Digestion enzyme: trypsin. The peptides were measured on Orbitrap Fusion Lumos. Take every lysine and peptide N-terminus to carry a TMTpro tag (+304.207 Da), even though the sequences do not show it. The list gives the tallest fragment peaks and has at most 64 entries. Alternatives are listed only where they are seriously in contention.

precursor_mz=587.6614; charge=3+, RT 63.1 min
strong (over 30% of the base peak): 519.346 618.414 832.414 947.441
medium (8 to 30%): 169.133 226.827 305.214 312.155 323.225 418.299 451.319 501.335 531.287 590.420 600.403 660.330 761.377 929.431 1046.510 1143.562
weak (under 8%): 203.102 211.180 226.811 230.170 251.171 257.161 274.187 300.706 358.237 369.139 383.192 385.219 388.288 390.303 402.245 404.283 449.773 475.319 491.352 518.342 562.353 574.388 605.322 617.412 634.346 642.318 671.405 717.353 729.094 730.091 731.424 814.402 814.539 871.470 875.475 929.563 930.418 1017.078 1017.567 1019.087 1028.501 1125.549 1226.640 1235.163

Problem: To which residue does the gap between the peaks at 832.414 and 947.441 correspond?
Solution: Peak-to-peak difference 115.027; matches aspartate (D), residue mass 115.027.

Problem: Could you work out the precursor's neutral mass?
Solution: Evaluating 3 × (m/z − 1.00728) gives 1759.962 Da.

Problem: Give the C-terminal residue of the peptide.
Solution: It is arginine (R).

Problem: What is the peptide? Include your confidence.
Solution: ITVPVDATEEQVR
How sure: 0.99

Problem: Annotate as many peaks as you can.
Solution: 618.414 [b3] | 947.441 [y8] | 519.346 [b2] | 832.414 [y7] | 312.155 [internal PVD] | 501.335 [b2-H2O] | 761.377 [y6] | 418.299 [b1] | 600.403 [b3-H2O] | 531.287 [y4] | 660.330 [y5] | 1046.510 [y9] | 590.420 [a3] | 1143.562 [y10] | 929.431 [y8-H2O] | 305.214 [tag ion] | 402.245 [y3] | 390.303 [a1] | 814.402 [y7-H2O] | 929.563 [b6] | 930.418 [y8-NH3] | 1125.549 [y10-H2O] | 1028.501 [y9-H2O] | 814.539 [b5] | 383.192 [internal PVDA] | 385.219 [y3-NH3] | 642.318 [y5-H2O] | 274.187 [y2] | 491.352 [a2] | 257.161 [y2-NH3]